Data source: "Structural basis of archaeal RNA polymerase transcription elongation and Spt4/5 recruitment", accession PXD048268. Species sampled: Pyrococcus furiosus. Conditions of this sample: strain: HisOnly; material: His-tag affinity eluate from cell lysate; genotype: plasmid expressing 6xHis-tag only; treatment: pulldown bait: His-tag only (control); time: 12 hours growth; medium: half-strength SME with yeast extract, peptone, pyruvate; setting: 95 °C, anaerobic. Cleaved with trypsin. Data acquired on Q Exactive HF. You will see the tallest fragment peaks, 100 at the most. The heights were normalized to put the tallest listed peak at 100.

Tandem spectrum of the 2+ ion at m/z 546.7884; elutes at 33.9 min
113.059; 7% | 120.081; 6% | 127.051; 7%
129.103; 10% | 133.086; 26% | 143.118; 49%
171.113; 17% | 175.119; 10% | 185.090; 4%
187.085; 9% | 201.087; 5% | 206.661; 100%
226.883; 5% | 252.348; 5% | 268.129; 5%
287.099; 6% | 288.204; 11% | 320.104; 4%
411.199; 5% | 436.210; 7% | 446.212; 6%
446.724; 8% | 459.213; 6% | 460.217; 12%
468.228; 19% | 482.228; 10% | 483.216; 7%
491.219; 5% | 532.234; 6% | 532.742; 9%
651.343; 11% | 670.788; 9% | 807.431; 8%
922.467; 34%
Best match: AVDGVSFEIR (confidence 0.99)
Chemical formula: C48H77N13O16
Error: +1.0 ppm
Bonds covered: 5 of 9
Source protein: ABC transporter ATP-binding protein (PF1412, Q8U117)
Location: 32-41
Measured neutral mass: 1091.562 Da
What each peak is: 120.081 immonium F; 143.118 a(2); 171.113 b(2); 175.119 y(1); 268.129 b(3)-H2O; 288.204 y(2); 651.343 y(5); 807.431 y(7); 922.467 y(8)